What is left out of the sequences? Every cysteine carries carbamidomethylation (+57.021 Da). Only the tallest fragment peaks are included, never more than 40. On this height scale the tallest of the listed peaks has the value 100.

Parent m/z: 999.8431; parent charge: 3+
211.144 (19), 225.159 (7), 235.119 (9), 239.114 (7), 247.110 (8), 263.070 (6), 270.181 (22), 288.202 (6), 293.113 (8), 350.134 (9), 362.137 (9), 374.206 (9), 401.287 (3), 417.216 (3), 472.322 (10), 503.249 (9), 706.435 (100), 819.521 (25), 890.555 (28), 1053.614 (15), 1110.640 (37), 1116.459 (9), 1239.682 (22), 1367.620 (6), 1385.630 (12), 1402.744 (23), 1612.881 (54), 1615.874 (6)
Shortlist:
* GIVM(+15.99)DSGDGVTHTVPIYEGYALPHAILR: 0.90
Calculated mass: 2996.5066 Da
Mass error: +0.3 ppm
Cleavage: one end was not made by the enzyme
Order not fixed by the main ion series: G1-V3, D5-V14, P15-I16, P23-H24, L27-R28
Ion assignments:
int PI: 211.144
int PH: 235.119
int TH: 239.114
int VM(+15.99): 247.110
int M(+15.99)D: 263.070
b3: 270.181
y2: 288.202
int YE: 293.113
int YEG: 350.134
int VM(+15.99)D: 362.137
int PIY: 374.206
y3: 401.287
b4: 417.216
y4: 472.322
int PIYE: 503.249
y6: 706.435
y7: 819.521
y8: 890.555
y9: 1053.614
y10: 1110.640
y11: 1239.682
b14-H2O: 1367.620
b14: 1385.630
y12: 1402.744
y14: 1612.881

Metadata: Sample species: Homo sapiens. Sample details: material: neutrophil extracellular trap proteins (nuclease-released); treatment: PMA (phorbol 12-myristate 13-acetate); dose: 50 nM; time: 4 h stimulation; medium: RPMI 1640 with 2% human AB serum. Enzyme used for proteolysis: trypsin. Recorded on Q Exactive.